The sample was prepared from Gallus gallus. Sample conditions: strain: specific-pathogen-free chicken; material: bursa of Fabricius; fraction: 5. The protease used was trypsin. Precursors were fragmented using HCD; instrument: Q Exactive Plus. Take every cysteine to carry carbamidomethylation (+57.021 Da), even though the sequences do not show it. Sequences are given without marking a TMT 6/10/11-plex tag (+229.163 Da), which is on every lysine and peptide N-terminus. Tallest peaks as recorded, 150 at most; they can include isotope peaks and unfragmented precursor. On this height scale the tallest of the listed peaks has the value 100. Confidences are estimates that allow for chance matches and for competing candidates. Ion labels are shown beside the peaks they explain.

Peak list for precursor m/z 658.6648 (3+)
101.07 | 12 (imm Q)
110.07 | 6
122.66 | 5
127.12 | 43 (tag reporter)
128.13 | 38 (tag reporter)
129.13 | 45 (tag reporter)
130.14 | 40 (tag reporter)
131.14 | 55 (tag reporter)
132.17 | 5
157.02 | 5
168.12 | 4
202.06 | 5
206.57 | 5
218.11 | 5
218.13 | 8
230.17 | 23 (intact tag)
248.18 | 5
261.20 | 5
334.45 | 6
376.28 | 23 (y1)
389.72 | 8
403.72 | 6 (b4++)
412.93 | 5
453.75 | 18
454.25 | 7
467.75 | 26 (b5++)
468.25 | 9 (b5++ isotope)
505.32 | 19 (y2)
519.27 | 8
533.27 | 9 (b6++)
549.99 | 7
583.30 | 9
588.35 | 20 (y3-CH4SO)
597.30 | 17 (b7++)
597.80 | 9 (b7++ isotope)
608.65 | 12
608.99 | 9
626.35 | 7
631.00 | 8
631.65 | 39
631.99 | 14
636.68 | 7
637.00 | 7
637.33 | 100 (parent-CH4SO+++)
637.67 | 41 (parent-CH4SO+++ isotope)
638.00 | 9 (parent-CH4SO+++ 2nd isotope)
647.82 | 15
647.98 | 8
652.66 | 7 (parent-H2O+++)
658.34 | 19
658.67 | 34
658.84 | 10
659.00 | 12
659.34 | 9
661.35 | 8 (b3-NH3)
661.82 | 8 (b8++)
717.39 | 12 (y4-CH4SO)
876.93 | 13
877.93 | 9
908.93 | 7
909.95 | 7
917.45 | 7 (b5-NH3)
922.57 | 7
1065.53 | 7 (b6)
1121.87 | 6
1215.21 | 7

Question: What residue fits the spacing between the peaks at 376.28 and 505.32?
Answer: Spacing 129.04 -> glutamate (E), residue mass 129.04.

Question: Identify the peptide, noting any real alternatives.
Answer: RYEQQMQEM(ox)EK (confidence 99%)

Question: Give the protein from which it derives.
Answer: Prefoldin subunit 6 (PFDN6, A0A8V0X6F4), residues 125 to 135.